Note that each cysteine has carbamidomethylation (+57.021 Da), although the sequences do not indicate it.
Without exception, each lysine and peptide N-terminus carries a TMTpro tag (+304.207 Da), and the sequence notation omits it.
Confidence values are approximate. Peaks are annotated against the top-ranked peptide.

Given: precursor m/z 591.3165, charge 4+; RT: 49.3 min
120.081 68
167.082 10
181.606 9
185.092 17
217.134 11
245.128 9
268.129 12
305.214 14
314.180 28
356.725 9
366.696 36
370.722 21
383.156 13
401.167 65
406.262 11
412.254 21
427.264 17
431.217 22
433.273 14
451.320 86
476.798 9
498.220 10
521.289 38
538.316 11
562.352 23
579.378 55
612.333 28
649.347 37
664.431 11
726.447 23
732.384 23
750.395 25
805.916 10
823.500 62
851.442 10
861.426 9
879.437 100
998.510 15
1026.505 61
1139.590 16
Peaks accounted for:
* 120.081 = immonium F
* 167.082 = internal PS-18
* 185.092 = internal PS
* 217.134 = internal PF-28
* 245.128 = internal PF
* 305.214 = intact tag
* 401.167 = internal PSTD
* 406.262 = b1
* 412.254 = y4^2
* 451.320 = y1
* 498.220 = internal PSTDP
* 521.289 = b2
* 562.352 = y2-17
* 579.378 = y2
* 612.333 = y8^2
* 649.347 = b3
* 726.447 = y3
* 732.384 = b4-18
* 750.395 = b4
* 823.500 = y4
* 851.442 = a5
* 861.426 = b5-18
* 879.437 = b5
* 998.510 = a6
* 1026.505 = b6
* 1139.590 = b7
Proposed sequence: TDQTEFIPSTDPFQK (very high, 99%)
PTMs: only the fixed ones
Elemental formula: C94[13C]14H166N20[15N]4O34
Calculated monoisotopic mass: 2361.2349 Da
Matched intensity: 79%
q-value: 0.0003
Protein match: Coiled-coil domain-containing protein 134 (Ccdc134, Q8C7V8)
Protein positions: 184-198
Species: Mus musculus
Measured neutral mass: 2361.237 Da
Order not shown by the fragments: P8-D11

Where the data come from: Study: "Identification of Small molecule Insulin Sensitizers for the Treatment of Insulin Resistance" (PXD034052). Sample species: Mus musculus. Conditions of this sample: multiplex: pooled TMTpro-16plex channels of mixed experimental conditions. Digestion: trypsin. Spectra from Orbitrap Eclipse, fragmentation method HCD.